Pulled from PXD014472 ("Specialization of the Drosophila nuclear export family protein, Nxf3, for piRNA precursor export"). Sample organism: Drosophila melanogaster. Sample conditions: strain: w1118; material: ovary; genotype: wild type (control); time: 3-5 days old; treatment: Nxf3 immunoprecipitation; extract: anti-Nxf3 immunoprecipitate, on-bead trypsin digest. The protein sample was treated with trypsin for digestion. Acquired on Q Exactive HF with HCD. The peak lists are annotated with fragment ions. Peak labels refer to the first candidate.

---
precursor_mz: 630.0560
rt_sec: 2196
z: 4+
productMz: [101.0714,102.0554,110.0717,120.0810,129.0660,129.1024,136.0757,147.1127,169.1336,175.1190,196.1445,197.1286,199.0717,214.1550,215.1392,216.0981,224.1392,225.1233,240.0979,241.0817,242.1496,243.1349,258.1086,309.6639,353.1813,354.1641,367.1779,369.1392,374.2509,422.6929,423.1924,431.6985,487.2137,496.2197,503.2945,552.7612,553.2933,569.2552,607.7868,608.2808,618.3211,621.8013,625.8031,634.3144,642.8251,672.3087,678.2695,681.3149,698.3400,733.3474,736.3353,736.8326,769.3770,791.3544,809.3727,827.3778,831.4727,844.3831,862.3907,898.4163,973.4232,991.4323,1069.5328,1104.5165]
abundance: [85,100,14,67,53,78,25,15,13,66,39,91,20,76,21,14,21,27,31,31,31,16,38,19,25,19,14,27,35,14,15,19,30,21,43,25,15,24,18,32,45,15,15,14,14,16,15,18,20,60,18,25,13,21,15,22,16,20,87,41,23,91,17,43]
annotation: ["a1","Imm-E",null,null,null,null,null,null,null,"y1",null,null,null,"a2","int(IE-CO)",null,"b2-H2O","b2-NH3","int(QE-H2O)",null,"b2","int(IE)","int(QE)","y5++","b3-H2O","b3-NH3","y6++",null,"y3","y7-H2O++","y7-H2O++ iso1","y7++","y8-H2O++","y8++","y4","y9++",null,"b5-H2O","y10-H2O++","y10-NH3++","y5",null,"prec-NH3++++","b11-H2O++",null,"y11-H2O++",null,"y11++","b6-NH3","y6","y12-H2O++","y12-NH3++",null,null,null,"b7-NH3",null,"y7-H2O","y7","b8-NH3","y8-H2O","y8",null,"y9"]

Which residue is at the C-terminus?
That is arginine (R).

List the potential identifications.
QIESEKEALQEQLEEDDEAKR
Chance of being right: 99%
Next best: n/a

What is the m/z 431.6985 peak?
Ion y7++ is the peak at m/z 431.6985: the last 7 residues (EDDEAKR), charge 2+.

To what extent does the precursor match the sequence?
The m/z should be 630.0542 in theory, so the error is +2.8 ppm.

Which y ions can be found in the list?
y1, y3, y4, y5, y6, y7, y8, y9 and y11.

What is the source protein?
Myosin heavy chain, non-muscle (zip, Q99323), residues 1424 to 1444 (other genes whose proteins hold it: 1).